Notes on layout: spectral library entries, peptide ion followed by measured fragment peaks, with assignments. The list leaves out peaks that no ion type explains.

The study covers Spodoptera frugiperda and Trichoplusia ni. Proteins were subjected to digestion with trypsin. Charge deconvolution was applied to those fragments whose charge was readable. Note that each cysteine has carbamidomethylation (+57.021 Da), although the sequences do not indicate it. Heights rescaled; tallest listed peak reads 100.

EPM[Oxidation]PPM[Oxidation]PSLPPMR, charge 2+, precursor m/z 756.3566
> 175.119 5 y1,
> 199.108 2 a2,
> 201.124 1 SL internal,
> 209.093 1 b2-H2O,
> 227.103 2 b2,
> 245.096 7 PM[Oxidation] internal,
> 310.142 2 b3-CH4SO,
> 326.156 2 PPM internal,
> 342.148 7 PM[Oxidation]P internal,
> 356.128 26 b3-H2O,
> 374.140 2 b3,
> 403.214 2 y3,
> 453.182 6 b4-H2O,
> 483.239 3 y4-NH3,
> 500.264 36 y4,
> 550.235 5 b5-H2O,
> 613.349 3 y5,
> 797.435 42 y7,
> 880.468 3 y8-CH4SO,
> 944.473 5 y8,
> 1041.524 23 y9,
> 1074.578 76 y10-CH4SO,
> 1138.576 100 y10
Posterior probability: 0.99

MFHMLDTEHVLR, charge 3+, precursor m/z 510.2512
> 120.080 3 F immonium,
> 175.119 7 y1,
> 217.137 8 ML-CO internal,
> 241.112 2 HM-CO internal,
> 245.131 2 ML internal,
> 251.122 22 a2,
> 257.140 2 FH-CO internal,
> 269.107 11 HM internal,
> 285.135 10 FH internal,
> 288.203 10 y2,
> 318.186 1 y5-H2O²⁺,
> 382.191 1 HML internal,
> 387.272 22 y3,
> 398.167 4 b3-H2O,
> 416.176 20 b3,
> 497.219 5 HMLD internal,
> 519.222 2 a4,
> 524.331 45 y4,
> 547.217 2 b4,
> 548.289 1 y9-H2O²⁺,
> 616.816 2 y10-H2O²⁺,
> 653.375 7 y5,
> 660.305 2 b5,
> 754.421 24 y6,
> 775.329 4 b6,
> 869.448 33 y7,
> 876.371 2 b7,
> 982.531 44 y8,
> 1005.420 3 b8,
> 1113.573 45 y9,
> 1232.622 6 y10-H2O,
> 1250.632 100 y10,
> 1397.703 20 y11
Posterior probability: 0.99

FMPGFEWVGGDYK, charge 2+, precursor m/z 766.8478
> 120.081 21 F immonium,
> 129.102 15 y1-H2O,
> 155.082 34 PG internal,
> 251.122 63 a2,
> 302.149 18 PGF internal,
> 310.176 37 y2,
> 431.193 16 PGFE internal,
> 539.249 36 y5,
> 638.318 36 y6,
> 824.392 20 y7,
> 953.442 13 y8,
> 1157.525 45 y10,
> 1254.581 100 y11
Posterior probability: 0.99

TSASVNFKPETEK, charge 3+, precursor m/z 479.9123
> 120.081 5 F immonium,
> 129.102 22 y1-H2O,
> 130.086 10 y1-NH3,
> 131.082 10 SA-CO internal,
> 147.113 14 y1,
> 159.077 13 SA internal,
> 159.113 16 SV-CO internal,
> 161.092 47 a2,
> 169.096 2 SV-H2O internal,
> 171.077 15 b2-H2O,
> 187.108 7 SV internal,
> 189.087 21 b2,
> 214.118 6 VN internal,
> 227.103 2 PE internal,
> 228.098 9 SAS-H2O internal,
> 234.123 6 NF-CO internal,
> 242.114 8 b3-H2O,
> 246.109 11 SAS internal,
> 258.144 7 y2-H2O,
> 262.118 5 NF internal,
> 301.151 8 SVN internal,
> 372.188 2 ASVN internal,
> 377.203 13 y3,
> 457.192 6 PETE internal,
> 474.241 2 p-NH3³⁺,
> 506.248 4 y4,
> 585.288 13 y5-H2O,
> 603.299 100 y5,
> 713.386 2 y6-H2O,
> 731.394 31 y6,
> 860.452 4 y7-H2O,
> 878.464 33 y7,
> 974.493 2 y8-H2O,
> 975.479 27 y8-NH3,
> 992.503 89 y8,
> 1091.578 30 y9,
> 1160.593 7 y10-H2O,
> 1162.574 10 b11,
> 1178.607 45 y10,
> 1231.627 11 y11-H2O,
> 1249.642 65 y11,
> 1318.667 4 y12-H2O,
> 1336.673 41 y12
Posterior probability: 0.99

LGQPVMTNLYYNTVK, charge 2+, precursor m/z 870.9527
> 147.113 4 y1,
> 169.134 26 PV-CO internal,
> 171.113 16 b2,
> 197.128 37 PV internal,
> 246.183 7 y2,
> 299.172 30 b3,
> 329.181 18 TNL internal,
> 461.270 8 y4,
> 624.337 28 y5,
> 712.873 7 y12-H2O²⁺,
> 721.880 6 y12²⁺,
> 776.903 8 y13-H2O²⁺,
> 787.396 39 y6,
> 900.489 22 y7,
> 1014.531 21 y8,
> 1115.578 55 y9,
> 1246.602 45 y10,
> 1442.737 100 y12
Posterior probability: 0.99